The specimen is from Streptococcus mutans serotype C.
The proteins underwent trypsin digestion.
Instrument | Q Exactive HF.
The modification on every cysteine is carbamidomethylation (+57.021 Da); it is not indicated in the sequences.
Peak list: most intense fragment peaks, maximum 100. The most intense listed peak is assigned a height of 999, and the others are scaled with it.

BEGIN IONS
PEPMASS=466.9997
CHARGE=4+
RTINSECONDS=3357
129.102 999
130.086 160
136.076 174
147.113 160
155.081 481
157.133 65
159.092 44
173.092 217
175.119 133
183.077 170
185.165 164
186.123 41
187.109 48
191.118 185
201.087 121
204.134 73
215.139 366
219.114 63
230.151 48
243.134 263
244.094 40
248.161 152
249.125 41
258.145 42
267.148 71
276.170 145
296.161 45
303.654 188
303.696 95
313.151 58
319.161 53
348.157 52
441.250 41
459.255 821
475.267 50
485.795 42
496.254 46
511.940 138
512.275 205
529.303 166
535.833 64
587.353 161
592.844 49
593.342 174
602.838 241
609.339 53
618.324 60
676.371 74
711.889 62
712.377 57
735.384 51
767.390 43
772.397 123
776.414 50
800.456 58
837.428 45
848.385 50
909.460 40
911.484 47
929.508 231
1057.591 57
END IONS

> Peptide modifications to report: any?
None to report.

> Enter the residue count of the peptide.
16 residues long.

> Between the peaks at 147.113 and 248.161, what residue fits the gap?
The difference is 101.048, which corresponds to threonine (T), residue mass 101.048.

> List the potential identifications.
EALEAFFKENVKPNTK
Reliability: very high, 99%

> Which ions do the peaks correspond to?
129.102 -> y1-H2O, 130.086 -> y1-NH3, 147.113 -> y1, 173.092 -> a2, 183.077 -> b2-H2O, 201.087 -> b2, 230.151 -> y2-H2O, 248.161 -> y2, 296.161 -> b3-H2O, 313.151 -> int PNT, 348.157 -> int EAF, 441.250 -> y4-H2O, 459.255 -> y4, 529.303 -> y9++, 587.353 -> y5, 602.838 -> y10++, 676.371 -> y11++, 711.889 -> y12++, 776.414 -> y13++, 800.456 -> y7, 911.484 -> y8-H2O, 929.508 -> y8, 1057.591 -> y9

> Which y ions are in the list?
y1, y2, y4, y5, y7, y8, y9, y10, y11, y12 and y13.

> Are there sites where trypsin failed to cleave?
Missed cleavage count: 1; located after K8.